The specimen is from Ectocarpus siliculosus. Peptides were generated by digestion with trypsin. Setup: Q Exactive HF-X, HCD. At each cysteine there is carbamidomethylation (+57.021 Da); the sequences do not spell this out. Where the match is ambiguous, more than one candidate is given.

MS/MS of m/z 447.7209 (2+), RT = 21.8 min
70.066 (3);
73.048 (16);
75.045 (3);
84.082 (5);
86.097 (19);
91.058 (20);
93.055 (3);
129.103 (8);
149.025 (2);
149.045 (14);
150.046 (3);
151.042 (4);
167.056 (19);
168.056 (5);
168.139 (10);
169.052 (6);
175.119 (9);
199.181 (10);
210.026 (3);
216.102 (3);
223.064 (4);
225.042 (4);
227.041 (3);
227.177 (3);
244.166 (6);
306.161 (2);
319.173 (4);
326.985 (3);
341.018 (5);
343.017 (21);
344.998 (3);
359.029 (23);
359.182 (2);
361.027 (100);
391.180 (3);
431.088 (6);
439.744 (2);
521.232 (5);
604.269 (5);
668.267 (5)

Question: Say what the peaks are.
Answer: 86.097 L/I immonium | 175.119 y1 | 199.181 a2 | 227.177 b2 | 319.173 y3 | 359.182 y7-64^2+ | 391.180 y7^2+ | 521.232 y5 | 604.269 y6-64 | 668.267 y6

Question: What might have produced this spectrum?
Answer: ILM(+15.99)SDGSR
Certainty: near certain, 99%

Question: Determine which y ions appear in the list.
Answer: y1, y3, y5, y6 and y7.

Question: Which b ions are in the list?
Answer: b2.

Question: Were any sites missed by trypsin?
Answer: Count: 0.

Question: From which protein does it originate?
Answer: Uncharacterized protein (Esi_0430_0005, D8LN90), residues 1001 to 1008.